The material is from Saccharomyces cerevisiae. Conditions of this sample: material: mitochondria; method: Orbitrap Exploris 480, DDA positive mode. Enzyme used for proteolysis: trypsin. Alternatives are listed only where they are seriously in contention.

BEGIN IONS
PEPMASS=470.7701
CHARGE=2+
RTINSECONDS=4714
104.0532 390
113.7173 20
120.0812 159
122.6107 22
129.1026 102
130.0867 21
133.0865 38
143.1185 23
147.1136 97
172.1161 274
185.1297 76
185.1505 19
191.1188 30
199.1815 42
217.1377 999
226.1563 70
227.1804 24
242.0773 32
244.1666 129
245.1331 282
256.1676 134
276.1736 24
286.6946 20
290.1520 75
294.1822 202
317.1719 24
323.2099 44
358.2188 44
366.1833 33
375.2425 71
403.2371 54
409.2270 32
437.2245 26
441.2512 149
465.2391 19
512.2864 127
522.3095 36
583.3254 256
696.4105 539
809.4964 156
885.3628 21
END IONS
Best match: MLLAAFFK 0.99
Error: +0.5 ppm
Share of listed intensity explained: 79%
Backbone bonds with an ion: 7 of 7
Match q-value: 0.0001
Protein: Metal resistance protein YCF1 (YCF1, P39109)
Position in protein: 287-294
Protein's organism: Saccharomyces cerevisiae
Order not fixed by the main ion series: none
Annotated peaks:
217.14  a2
696.41  y6
104.05  imm(M)
245.13  b2
583.33  y5
294.18  y2
120.08  imm(F)
809.50  y7
441.25  y3
256.17  int. LAA
512.29  y4
129.10  y1-H2O
147.11  y1
185.13  int. LA
290.15  int. AAF
403.24  int. LAAF
358.22  b3
366.18  int. AFF
276.17  y2-H2O
130.09  y1-NH3